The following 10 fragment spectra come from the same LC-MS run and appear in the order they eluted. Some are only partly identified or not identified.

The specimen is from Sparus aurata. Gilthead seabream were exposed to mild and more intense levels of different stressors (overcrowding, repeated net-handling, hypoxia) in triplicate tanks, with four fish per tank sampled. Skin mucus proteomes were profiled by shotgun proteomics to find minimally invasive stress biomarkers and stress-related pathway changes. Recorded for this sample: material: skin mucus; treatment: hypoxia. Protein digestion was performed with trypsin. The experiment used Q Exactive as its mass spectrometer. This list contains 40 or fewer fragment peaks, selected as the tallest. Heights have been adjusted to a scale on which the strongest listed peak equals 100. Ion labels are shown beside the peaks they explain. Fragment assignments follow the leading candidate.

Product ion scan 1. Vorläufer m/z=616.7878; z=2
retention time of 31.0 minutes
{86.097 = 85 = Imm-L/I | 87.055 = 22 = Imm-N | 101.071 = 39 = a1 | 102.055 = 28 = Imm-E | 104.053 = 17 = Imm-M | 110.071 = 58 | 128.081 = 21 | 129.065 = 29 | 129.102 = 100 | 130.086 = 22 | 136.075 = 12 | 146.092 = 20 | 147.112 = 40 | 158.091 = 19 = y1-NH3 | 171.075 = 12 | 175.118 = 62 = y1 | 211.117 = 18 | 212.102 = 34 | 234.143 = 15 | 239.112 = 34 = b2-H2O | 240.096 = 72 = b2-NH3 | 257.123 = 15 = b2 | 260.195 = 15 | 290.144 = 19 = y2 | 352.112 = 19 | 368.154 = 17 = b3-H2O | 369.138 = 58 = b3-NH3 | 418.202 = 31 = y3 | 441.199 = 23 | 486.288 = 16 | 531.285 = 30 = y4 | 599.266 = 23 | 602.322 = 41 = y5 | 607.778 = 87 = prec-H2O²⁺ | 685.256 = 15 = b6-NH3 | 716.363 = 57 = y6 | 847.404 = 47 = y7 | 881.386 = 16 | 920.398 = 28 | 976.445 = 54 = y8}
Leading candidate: QQEMNALQDR (prob. 99%)
Molecular formula: C48H81N17O19S
Calculated mass: 1231.5615 Da
Neutral mass: 1231.561 Da

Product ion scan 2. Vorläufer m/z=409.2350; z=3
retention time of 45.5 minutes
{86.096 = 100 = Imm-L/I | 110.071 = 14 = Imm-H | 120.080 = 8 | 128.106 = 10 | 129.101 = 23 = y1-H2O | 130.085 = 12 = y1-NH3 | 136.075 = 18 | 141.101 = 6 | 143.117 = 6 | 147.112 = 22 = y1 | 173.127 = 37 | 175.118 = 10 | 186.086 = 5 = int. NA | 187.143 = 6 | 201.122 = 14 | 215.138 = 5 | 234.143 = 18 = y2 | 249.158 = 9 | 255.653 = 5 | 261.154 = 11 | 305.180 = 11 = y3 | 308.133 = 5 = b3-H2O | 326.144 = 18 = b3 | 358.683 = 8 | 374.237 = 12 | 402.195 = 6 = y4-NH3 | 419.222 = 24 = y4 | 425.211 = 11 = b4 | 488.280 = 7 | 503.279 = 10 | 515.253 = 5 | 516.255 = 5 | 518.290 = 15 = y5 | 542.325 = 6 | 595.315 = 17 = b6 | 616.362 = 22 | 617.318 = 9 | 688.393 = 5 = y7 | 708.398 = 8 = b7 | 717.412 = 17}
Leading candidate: TSHVIGLVNASK (prob. 99%)
Molecular formula: C53H92N16O17
Calculated mass: 1224.6826 Da
Neutral mass: 1224.683 Da

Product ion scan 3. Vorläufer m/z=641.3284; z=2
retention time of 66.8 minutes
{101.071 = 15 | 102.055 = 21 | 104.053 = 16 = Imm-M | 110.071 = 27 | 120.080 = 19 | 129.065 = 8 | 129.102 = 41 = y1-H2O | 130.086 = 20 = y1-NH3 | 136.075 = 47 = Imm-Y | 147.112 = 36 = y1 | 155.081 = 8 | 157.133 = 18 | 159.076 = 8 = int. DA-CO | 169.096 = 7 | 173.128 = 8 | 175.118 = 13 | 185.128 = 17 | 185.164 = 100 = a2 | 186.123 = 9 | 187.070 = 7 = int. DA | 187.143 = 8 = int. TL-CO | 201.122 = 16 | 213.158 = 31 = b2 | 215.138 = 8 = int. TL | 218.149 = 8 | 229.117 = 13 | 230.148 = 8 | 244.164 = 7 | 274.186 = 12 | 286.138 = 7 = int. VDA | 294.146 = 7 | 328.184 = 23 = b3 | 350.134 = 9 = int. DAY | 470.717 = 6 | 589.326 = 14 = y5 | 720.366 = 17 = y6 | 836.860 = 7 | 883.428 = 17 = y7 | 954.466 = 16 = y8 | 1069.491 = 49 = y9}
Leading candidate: LVDAYMNNTLK (prob. 99%)
Molecular formula: C56H92N14O18S
Calculated mass: 1280.6435 Da
Neutral mass: 1280.642 Da

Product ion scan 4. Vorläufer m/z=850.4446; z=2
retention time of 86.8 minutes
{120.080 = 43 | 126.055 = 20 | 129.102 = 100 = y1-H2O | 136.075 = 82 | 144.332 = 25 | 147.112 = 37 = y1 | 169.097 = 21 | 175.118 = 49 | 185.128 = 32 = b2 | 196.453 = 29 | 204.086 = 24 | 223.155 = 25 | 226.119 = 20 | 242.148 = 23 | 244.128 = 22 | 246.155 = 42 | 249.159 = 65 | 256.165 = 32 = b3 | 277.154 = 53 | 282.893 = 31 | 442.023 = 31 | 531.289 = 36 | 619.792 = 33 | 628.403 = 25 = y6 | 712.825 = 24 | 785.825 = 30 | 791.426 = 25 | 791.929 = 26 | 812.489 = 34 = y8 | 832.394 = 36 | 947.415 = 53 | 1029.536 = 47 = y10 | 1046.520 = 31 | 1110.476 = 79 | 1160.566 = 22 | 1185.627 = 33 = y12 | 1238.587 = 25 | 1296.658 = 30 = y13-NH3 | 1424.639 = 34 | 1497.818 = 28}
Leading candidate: LAAMQGVGC(+57.02)PSPVATLK (prob. 90%)
Molecular formula: C73H126N20O22S2
Calculated mass: 1698.8797 Da
Neutral mass: 1698.875 Da

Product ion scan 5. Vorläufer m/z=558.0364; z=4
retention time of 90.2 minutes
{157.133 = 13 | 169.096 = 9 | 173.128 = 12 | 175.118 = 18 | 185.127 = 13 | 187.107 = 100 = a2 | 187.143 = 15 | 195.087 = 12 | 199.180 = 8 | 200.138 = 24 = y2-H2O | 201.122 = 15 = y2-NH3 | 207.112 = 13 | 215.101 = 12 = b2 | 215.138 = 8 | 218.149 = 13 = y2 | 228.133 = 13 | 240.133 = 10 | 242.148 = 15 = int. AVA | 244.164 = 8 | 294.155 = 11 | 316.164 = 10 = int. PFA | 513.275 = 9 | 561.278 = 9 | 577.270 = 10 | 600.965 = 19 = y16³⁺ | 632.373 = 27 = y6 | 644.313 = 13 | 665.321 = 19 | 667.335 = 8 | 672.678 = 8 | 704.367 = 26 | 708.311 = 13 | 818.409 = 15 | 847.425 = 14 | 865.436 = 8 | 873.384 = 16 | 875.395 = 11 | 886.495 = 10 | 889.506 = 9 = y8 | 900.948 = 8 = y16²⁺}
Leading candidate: DVTIHDC(+57.02)GTIEVEKPFAVAK (prob. 90%)
Molecular formula: C98H157N25O32S
Calculated mass: 2228.1147 Da
Neutral mass: 2228.116 Da

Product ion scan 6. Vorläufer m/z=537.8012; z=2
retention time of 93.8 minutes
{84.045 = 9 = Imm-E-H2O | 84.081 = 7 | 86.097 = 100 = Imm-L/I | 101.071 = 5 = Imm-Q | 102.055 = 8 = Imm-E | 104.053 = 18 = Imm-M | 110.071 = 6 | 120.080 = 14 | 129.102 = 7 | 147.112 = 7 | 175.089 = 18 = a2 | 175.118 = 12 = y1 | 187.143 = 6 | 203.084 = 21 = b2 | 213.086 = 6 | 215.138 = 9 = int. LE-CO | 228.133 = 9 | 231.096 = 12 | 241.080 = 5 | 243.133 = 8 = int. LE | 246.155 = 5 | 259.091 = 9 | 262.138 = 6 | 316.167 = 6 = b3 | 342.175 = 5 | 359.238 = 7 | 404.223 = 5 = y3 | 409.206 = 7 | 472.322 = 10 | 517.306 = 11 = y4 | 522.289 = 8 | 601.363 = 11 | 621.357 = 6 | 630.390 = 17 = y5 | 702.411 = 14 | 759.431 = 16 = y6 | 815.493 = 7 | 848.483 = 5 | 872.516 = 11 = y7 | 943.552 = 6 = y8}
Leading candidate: MALELLQTR (prob. 99%)
Molecular formula: C46H83N13O14S
Calculated mass: 1073.5903 Da
Neutral mass: 1073.588 Da
Likely co-fragmented peptide: LNNLVLFDK (2+, m/z 538.31): y1 147.112, b2 228.133, y2 262.138, b3 342.175, y3 409.206, y4 522.289, y5 621.357, y7 848.483

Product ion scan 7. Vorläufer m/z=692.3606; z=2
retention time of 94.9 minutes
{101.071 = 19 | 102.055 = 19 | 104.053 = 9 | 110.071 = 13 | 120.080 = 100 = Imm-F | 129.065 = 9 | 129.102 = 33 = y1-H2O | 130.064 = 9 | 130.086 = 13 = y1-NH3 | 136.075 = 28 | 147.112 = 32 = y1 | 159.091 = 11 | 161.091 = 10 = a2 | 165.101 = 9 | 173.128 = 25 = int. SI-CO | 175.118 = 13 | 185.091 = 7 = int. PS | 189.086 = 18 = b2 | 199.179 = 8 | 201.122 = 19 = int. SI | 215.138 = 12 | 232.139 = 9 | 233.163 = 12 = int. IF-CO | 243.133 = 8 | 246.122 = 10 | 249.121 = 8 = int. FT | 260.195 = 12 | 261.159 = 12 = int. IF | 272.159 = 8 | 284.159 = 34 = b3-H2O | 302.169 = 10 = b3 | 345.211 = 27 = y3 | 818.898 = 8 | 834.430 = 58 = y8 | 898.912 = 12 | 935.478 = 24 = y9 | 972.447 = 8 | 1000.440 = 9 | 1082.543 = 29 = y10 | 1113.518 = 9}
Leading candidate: TSIFTPSFGTPTK (prob. 99%)
Molecular formula: C64H98N14O20
Calculated mass: 1382.7082 Da
Neutral mass: 1382.707 Da

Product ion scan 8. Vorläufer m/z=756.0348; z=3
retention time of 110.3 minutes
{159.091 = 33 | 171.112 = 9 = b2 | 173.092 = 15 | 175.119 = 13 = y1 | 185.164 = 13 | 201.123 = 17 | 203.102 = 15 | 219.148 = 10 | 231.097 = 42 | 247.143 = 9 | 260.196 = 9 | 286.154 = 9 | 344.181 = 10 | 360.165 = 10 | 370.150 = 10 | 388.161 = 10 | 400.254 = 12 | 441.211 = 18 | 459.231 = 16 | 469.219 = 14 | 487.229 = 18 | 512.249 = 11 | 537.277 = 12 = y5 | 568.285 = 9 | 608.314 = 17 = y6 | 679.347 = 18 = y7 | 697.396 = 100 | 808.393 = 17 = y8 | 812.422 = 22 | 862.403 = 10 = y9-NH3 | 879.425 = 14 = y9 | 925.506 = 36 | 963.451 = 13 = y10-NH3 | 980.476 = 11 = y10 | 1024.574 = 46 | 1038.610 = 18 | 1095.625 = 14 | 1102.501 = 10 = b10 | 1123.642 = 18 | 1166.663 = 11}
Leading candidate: GIVDTEDRDTLATAEAASAGFR (prob. 90%)
Molecular formula: C94H152N28O37
Calculated mass: 2265.0873 Da
Neutral mass: 2265.083 Da
Likely co-fragmented peptide: GGSWVVIDPTINPR (2+, m/z 755.90): b4 388.161, b5 487.229, y6 697.396, y7 812.422, y8 925.506, y9 1024.574, y10 1123.642

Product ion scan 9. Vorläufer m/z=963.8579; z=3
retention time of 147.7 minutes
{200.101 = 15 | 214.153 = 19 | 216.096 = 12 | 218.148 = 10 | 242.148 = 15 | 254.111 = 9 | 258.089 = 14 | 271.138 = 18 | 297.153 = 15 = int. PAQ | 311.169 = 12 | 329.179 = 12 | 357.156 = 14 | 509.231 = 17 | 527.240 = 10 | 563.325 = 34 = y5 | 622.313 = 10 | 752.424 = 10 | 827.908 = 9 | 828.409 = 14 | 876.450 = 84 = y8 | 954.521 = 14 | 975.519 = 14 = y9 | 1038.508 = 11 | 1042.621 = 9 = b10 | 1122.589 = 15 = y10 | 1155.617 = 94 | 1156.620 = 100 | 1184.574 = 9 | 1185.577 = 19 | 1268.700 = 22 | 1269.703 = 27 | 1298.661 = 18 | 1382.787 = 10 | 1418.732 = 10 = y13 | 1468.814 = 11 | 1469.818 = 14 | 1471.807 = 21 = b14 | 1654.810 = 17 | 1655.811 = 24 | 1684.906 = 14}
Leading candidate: KFIGGIIDVVSNIDPAQFVPSEPPPPR (prob. 60%) / anything else (prob. 40%)
Neutral mass: 2888.552 Da

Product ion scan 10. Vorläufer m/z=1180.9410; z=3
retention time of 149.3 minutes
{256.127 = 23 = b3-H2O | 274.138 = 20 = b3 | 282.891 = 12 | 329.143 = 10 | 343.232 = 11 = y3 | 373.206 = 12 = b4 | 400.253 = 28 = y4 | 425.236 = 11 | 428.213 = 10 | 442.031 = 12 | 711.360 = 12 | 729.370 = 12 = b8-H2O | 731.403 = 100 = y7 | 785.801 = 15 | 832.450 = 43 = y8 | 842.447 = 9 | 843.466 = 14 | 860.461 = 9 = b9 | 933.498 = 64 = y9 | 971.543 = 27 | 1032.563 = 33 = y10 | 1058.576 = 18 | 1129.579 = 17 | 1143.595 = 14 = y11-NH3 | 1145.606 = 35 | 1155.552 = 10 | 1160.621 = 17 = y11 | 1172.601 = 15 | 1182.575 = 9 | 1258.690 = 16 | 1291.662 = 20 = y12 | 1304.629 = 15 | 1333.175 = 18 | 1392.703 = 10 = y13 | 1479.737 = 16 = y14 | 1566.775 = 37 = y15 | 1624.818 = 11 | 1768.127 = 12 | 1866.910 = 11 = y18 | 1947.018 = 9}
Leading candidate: SSVVSSSLLSDLEGLSLSNVSSTMQVTTPSFGPVK (prob. 90%)
Molecular formula: C152H254N38O56S
Calculated mass: 3539.7917 Da
Neutral mass: 3539.801 Da